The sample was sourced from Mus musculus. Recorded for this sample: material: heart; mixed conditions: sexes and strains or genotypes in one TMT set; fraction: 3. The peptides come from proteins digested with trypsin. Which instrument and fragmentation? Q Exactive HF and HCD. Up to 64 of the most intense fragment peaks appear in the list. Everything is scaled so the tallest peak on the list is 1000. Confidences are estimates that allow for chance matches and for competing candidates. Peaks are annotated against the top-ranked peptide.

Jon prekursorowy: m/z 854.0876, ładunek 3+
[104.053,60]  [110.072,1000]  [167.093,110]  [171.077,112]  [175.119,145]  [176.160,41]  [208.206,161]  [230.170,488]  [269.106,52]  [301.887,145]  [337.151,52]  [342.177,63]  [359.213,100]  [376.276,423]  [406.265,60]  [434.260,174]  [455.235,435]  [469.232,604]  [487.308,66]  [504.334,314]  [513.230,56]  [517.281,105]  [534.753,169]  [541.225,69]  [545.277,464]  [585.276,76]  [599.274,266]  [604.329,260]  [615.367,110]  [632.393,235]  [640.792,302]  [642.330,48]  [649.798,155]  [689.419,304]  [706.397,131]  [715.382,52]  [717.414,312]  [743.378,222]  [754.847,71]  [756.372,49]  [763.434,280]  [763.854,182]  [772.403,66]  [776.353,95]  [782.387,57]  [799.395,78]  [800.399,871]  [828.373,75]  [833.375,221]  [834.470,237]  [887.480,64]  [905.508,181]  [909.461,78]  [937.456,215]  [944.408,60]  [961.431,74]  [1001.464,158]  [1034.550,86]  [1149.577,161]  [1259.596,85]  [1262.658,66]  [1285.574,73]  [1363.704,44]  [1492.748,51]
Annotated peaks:
y_1 +K[+229.1629]	376.276
y_2 +Q	504.334
y_3 +Q	632.393
y_4 +M	763.434
y_5 +A	834.470
y_6 +A	905.508
y_7 +E	1034.550
y_8 +D	1149.577
y_9 +L	1262.658
y_10 +T	1363.704
y_11 +E	1492.748
b_1 +[+229.1629]-E	359.213
b_3 +GE	545.277
b_4 +P	642.330
b_5 +T	743.378
b_6 +G	800.399
b_7 +H	937.456
b_7^2+	469.232
b_8^2+ +M	534.753
b_9^2+ +E	599.274
b_10^2+ +T	649.798
b_12^2+ +LD	763.854
b_13^2+ +E	828.373
y_2-NH3	487.308
y_3-NH3	615.367
b_6-H2O	782.387
b_10-H2O^2+	640.792
b_12-H2O^2+	754.847
a_3	517.281
a_5	715.382
a_6	772.403
a_7	909.461
internal-HM	269.106
Imm-M	104.053
Imm-H	110.072
cleaved tag	230.170
Possible sequences:
* [+229.1629]-EGEPTGHMETLDEAAMQQK[+229.1629] (0.99)
Modified residues: a TMT 6/10/11-plex tag on the N-terminus and a TMT 6/10/11-plex tag on K19; Elemental formula: C101[13C]8H176N26[15N]2O38S2; Calculated monoisotopic mass: 2559.2351 Da; Mass error: +2.3 ppm; Share of listed intensity explained: 68%; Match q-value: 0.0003; Observed mass: 2559.241 Da